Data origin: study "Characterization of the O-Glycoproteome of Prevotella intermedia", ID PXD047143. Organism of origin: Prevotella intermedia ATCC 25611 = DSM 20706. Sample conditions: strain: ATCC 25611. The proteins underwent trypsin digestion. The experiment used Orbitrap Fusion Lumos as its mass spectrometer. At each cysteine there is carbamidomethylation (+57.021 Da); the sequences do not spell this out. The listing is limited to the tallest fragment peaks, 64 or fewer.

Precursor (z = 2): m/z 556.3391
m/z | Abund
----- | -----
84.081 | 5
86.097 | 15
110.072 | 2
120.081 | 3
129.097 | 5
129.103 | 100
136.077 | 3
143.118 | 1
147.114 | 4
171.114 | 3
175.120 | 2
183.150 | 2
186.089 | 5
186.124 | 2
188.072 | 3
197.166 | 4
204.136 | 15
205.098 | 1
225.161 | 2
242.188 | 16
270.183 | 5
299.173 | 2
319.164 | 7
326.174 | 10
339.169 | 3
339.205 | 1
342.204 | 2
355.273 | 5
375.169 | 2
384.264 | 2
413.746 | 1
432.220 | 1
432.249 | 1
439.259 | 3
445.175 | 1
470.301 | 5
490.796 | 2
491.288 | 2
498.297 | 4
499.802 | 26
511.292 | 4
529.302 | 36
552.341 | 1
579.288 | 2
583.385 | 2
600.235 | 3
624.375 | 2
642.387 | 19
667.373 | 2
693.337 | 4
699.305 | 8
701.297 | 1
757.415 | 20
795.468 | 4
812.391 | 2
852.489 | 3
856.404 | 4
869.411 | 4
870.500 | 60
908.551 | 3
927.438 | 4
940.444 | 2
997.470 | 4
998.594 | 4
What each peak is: [(147.11, "y1"), (204.14, "y2"), (319.16, "y3"), (432.25, "y4"), (529.30, "y5"), (642.39, "y6"), (757.42, "y7"), (870.50, "y8"), (998.59, "y9"), (499.80, "y9++"), (242.19, "b2"), (355.27, "b3"), (470.30, "b4"), (583.39, "b5"), (908.55, "b8"), (129.10, "y1-H2O"), (186.12, "y2-H2O"), (511.29, "y5-H2O"), (624.38, "y6-H2O"), (852.49, "y8-H2O"), (490.80, "y9-H2O++"), (491.29, "y9-NH3++"), (225.16, "b2-NH3"), (326.17, "internal-DLP"), (342.20, "internal-LDL"), (439.26, "internal-LDLP"), (84.08, "Imm-K-NH3"), (86.10, "Imm-L/I")]
Call: IKLDLPLDGK
Posterior probability: 0.99
Theoretical neutral mass: 1110.6649 Da | Precursor mass error: -1.1 ppm | Intensity explained: 78% | Neutral mass: 1110.664 Da